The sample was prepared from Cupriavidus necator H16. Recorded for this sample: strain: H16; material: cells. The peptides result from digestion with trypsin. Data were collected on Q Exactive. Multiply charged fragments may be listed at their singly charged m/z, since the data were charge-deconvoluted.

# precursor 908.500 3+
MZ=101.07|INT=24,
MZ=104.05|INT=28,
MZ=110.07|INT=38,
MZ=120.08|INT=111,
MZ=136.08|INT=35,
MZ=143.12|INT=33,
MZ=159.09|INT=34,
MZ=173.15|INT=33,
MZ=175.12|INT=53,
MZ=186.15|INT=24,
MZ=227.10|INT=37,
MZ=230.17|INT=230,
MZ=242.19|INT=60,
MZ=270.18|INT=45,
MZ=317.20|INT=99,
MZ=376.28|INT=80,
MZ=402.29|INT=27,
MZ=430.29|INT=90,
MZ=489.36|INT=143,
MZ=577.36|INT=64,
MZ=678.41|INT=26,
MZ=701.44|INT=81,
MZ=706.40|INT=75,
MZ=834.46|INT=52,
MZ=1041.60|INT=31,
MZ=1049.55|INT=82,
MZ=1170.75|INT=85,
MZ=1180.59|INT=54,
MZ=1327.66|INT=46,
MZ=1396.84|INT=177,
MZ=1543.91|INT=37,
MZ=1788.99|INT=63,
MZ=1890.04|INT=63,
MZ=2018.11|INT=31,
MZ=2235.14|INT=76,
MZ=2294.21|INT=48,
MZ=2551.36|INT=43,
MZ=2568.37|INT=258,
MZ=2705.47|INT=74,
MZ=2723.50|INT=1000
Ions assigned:
376.28	y1 +K[TMT6plex]
489.36	y2 +L
701.44	y4 +PD
1170.75	y8
1396.84	y10 +PE
1543.91	y11 +F
1788.99	y14 +GGM
1890.04	y15 +T
2018.11	y16 +Q
2294.21	y18 +FE
317.20	b1 +[TMT6plex]-S
430.29	b2 +L
577.36	b3 +F
706.40	b4 +E
834.46	b5 +Q
1049.55	b8 +TGG
1180.59	b9 +M
1327.66	b10 +F
2235.14	b18
402.29	a2
678.41	a4
2723.50	precursor
227.10	PE internal
101.07	Q immonium
104.05	M immonium
120.08	F immonium
230.17	intact tag
Peptide: [TMT6plex]-SLFEQTGGMFPELVTRPDLK[TMT6plex]
Certainty: almost certain, 99%
Monoisotopic mass: 2722.4770 Da | Backbone bonds with an ion: 13 of 19 | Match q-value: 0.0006 | Source protein: GTP cyclohydrolase (H16_B1597, Q0K0U2) | Species: Cupriavidus necator | Precursor neutral mass: 2722.478 Da